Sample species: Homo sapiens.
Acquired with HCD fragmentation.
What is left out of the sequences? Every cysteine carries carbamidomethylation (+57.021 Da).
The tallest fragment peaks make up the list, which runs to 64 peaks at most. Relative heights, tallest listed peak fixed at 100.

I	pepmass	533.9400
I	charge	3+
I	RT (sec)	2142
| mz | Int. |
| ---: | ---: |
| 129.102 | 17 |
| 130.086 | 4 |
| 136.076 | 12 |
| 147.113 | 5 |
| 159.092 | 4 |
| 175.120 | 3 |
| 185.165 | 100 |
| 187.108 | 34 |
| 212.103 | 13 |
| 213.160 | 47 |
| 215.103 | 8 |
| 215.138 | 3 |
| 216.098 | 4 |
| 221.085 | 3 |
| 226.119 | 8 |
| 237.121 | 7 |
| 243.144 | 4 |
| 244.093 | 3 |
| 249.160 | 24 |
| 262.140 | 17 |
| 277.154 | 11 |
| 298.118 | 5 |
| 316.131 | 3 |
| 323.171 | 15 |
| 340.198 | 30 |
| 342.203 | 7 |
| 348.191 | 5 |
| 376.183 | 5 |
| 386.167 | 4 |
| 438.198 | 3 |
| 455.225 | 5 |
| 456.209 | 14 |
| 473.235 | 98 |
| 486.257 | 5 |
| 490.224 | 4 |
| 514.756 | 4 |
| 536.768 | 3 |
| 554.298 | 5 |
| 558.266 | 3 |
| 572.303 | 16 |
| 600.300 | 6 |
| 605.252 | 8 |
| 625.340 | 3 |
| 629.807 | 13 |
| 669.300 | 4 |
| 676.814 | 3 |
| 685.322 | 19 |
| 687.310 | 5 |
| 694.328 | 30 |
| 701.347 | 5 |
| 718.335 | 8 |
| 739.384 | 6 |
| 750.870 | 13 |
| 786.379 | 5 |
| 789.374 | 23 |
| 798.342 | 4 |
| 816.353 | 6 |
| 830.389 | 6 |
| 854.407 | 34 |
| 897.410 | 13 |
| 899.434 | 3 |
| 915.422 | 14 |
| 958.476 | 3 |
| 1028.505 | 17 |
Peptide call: VLEWNKEEVPNKD, 0.99
Mods: none
Elemental formula: C71H110N18O24
Mass error: +2.6 ppm
Bonds covered: 11 of 12
Protein match: Outer dynein arm-docking complex subunit 4 (ODAD4, Q96NG3)
Residues: 304-316
Residues the ladder does not order: K12-D13
Ions assigned: 159.092 Imm-W | 185.165 a2 | 212.103 int. PN | 213.160 b2 | 237.121 y4^2+ | 243.144 int. NK | 262.140 y2 | 298.118 int. EW-H2O | 316.131 int. EW | 340.198 int. PNK | 342.203 b3 | 376.183 y3 | 455.225 y4-H2O | 456.209 y4-NH3 | 473.235 y4 | 486.257 int. KEEV | 514.756 b8^2+ | 536.768 y9^2+ | 554.298 y5-H2O | 558.266 int. EWNK | 572.303 y5 | 629.807 y10^2+ | 685.322 y11-H2O^2+ | 694.328 y11^2+ | 701.347 y6 | 750.870 y12^2+ | 830.389 y7 | 958.476 y8 | 1028.505 b8